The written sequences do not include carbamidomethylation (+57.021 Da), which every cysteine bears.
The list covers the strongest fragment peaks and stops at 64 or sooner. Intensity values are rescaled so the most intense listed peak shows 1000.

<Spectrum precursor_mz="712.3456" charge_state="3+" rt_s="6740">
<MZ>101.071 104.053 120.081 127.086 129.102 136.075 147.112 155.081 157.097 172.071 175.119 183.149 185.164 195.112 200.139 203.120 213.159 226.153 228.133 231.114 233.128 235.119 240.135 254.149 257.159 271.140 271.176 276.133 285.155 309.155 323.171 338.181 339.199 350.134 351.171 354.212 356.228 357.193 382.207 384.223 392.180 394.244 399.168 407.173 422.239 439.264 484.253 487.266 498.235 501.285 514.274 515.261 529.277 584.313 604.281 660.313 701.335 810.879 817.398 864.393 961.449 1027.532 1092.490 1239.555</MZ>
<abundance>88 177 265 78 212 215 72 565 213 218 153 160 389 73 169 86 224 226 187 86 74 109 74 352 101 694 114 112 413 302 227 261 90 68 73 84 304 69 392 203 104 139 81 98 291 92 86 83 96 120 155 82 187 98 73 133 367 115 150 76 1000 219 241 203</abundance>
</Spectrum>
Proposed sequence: VGNLMPGVQFMPYPHEYR 99%
Mods: none
Molecular formula: C98H143N25O25S2
Calculated monoisotopic mass: 2134.0128 Da
Mass error: +1.0 ppm
Explained intensity: 55%
Bonds covered: 12 of 17
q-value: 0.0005
Precursor neutral mass: 2134.015 Da
Order not shown by the fragments: V1-G2, P6-Q9, H15-E16
Explained peaks: immonium Q 101.071, immonium M 104.053, immonium F 120.081, a2 129.102, immonium Y 136.075, b2 157.097, y1 175.119, internal PGV 254.149, b3 271.140, internal GNL 285.155, y2 338.181, y5^2+ 351.171, a4 356.228, internal PGVQ 382.207, b4 384.223, internal QFM 407.173, a5 487.266, b5-17 498.235, b5 515.261, internal PGVQF 529.277, y4 604.281, y16^3+ 660.313, y5 701.335, y13^2+ 810.879, y6 864.393, y7 961.449, y8 1092.490, y9 1239.555

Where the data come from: Enzyme used for proteolysis: trypsin. Note that the data were acquired on Q Exactive with HCD fragmentation.